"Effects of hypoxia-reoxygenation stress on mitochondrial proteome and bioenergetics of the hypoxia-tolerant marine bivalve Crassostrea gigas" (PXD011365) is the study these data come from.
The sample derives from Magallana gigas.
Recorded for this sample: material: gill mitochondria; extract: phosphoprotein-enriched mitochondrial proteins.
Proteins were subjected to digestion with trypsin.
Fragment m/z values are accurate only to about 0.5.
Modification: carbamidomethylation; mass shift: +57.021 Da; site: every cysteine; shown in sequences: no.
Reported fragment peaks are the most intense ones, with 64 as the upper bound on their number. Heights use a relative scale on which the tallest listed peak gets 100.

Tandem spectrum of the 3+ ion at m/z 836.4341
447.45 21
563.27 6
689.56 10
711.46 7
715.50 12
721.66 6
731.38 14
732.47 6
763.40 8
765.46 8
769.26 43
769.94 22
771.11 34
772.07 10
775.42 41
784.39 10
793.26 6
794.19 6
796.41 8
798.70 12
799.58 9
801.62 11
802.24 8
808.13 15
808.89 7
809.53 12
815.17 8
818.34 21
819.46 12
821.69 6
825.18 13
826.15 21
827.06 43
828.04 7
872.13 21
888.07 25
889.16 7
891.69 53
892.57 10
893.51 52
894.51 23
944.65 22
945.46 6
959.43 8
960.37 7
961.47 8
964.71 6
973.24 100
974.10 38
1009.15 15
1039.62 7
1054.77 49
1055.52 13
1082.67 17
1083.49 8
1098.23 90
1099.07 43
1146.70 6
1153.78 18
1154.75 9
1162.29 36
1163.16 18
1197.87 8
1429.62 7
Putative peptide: LAQSYYLQYQENIPTAQIVHK
Confidence in the match: 0.99
Modified residues: none | Elemental formula: C115H175N29O34 | Mass error: -2.1 ppm | Share of listed intensity explained: 47% | Cleavages seen: 10 of 20 | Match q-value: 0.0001
Matched peaks: 973.24 -> y16^2; 1098.23 -> y18^2; 891.69 -> y15^2; 893.51 -> y8; 1054.77 -> y17^2; 775.42 -> y19^3; 1162.29 -> y19^2; 771.11 -> y13^2; 894.51 -> y8+i; 447.45 -> y8^2; 826.15 -> y14-H2O^2; 808.13 -> b13^2; 689.56 -> y12^2; 1197.87 -> y20^2; 796.41 -> y7; 563.27 -> b5